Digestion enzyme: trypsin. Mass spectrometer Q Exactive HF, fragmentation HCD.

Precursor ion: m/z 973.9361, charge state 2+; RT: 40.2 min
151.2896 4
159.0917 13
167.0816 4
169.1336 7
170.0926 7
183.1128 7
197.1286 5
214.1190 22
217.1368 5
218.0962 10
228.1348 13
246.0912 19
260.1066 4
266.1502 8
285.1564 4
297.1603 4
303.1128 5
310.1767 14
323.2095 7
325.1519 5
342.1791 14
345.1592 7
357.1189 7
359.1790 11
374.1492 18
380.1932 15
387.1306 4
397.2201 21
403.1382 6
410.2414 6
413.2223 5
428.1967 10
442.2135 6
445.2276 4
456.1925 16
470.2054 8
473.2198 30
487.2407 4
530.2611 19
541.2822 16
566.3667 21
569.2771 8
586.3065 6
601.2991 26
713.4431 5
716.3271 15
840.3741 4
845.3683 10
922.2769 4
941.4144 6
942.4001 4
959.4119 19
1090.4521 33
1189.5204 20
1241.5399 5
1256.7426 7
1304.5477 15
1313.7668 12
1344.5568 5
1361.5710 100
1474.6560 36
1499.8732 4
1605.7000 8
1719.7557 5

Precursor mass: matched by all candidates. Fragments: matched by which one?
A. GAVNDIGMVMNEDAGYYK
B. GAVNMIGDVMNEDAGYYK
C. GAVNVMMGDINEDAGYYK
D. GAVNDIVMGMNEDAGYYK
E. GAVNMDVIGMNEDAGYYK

Answer: B, GAVNMIGDVMNEDAGYYK.

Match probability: 99%
Matched peaks:
310.1767  y2
530.2611  y4
601.2991  y5
716.3271  y6
845.3683  y7
959.4119  y8
1090.4521  y9
1189.5204  y10
1304.5477  y11
1361.5710  y12
1605.7000  y14
228.1348  b3
342.1791  b4
473.2198  b5
586.3065  b6
1344.5568  y12-NH3
325.1519  b4-NH3
456.1925  b5-NH3
569.2771  b6-NH3
214.1190  int VN
218.0962  int NM-CO
246.0912  int NM
285.1564  int AVN
345.1592  int VNM